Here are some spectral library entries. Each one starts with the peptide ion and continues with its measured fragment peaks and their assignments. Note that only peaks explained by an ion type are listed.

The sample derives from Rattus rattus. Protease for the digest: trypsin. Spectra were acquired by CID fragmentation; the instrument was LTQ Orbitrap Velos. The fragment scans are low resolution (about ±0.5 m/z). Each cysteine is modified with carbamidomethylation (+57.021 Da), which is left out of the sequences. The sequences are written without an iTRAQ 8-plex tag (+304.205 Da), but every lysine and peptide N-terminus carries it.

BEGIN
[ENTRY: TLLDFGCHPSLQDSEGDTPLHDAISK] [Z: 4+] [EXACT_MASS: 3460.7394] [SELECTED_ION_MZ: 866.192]
mass/charge int         Ion
451.38      21          y1
487.92      20          y6^2
538.37      56          y2
632.51      11          b3
643.65      48          y9^2
651.53      25          y3
722.57      38          y4
723.54      15          y4+i
747.56      68          b4
748.56      25          b4+i
837.66      100         y5 or y13^2
894.95      32          y14^2 or b13^2
938.65      19          b14^2
951.55      15          b6
974.72      30          y6
975.85      32          b24^3
1003.17     12          b15^2
1015.85     10          y16^2
1059.17     11          y17^2
1089.27     80          b17^2
1107.96     49          y18^2
1111.62     29          b7
1112.68     15          b7+i
1139.73     22          b18^2
1184.77     13          y8
1248.57     31          b8
1249.66     20          b8+i
END
Match confidence: very high

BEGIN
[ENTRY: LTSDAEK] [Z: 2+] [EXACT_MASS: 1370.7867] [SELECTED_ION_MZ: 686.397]
mass/charge int         Ion
390.41      15          a1
418.38      67          b1
419.35      9           b1+i
451.40      52          y1
452.43      9           y1+i
501.42      27          b2-18
519.34      14          b2
580.41      15          y2
588.41      9           b3-18
606.39      14          b3
633.38      16          y3-18
651.43      93          y3
652.51      23          y3+i
703.51      8           b4-18
721.48      88          b4
722.46      25          b4+i
766.52      19          y4
792.50      15          b5
853.55      39          y5
854.53      13          y5+i
921.58      44          b6
922.54      15          b6+i
954.58      100         y6
955.56      40          y6+i
END
Match confidence: very high

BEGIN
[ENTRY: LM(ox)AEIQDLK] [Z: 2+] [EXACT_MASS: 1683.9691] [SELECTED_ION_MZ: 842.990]
mass/charge int         Ion
390.35      7           a1
418.37      39          b1
451.36      37          y1
452.36      8           y1+i
564.41      100         y2
565.40      27          b2
636.47      10          b3
679.50      18          y3
765.46      32          b4
790.53      10          y4-17
807.57      14          y4
878.60      20          b5
879.66      7           b5+i
920.67      26          y5
921.62      7           y5+i
1006.58     16          b6
1049.64     18          y6
1120.74     32          y7
1121.63     86          b7
1122.65     30          b7+i
1234.66     27          b8
1235.65     8           b8+i
1267.70     25          y8
1268.64     9           y8+i
END
Match confidence: very high

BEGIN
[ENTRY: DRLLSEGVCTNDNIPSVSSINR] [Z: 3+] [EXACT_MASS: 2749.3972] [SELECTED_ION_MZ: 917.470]
mass/charge int         Ion
420.33      6           b1
489.36      2           y4
538.38      3           b7^2
588.06      3           b8^2
675.42      2           y6
762.45      5           y7
763.51      2           y7+i
802.60      5           b4
803.61      2           b4+i
833.16      21          b12^2
841.58      3           y8-18
842.53      4           y8-17
859.56      100         y8
860.54      36          y8+i
871.61      2           b5-18
881.32      10          b13-18^2 or b13-17^2
890.20      46          b13^2
946.77      32          b14^2
972.71      5           y9
973.64      2           y9+i
1018.63     6           b6
1019.63     2           b6+i
1075.62     2           b7
1086.64     10          y10
1087.66     7           y10+i
1174.70     8           b8
1175.68     5           b8+i
1201.64     3           y11
1315.69     3           y12
END
Match confidence: very high

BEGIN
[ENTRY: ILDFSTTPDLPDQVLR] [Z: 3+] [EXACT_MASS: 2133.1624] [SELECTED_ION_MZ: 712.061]
mass/charge int         Ion
288.43      7           y2
387.39      14          y3
418.37      9           b1
515.39      23          y4
526.96      9           y9^2
531.44      11          b2
630.50      11          y5
646.47      10          b3
727.48      100         y6
728.44      21          y6+i
793.65      7           b4
840.71      15          y7
841.69      5           y7+i
880.59      20          b5
963.63      5           b6-18
1052.75     25          y9
1082.68     30          b7
1153.71     8           y10
END
Match confidence: very high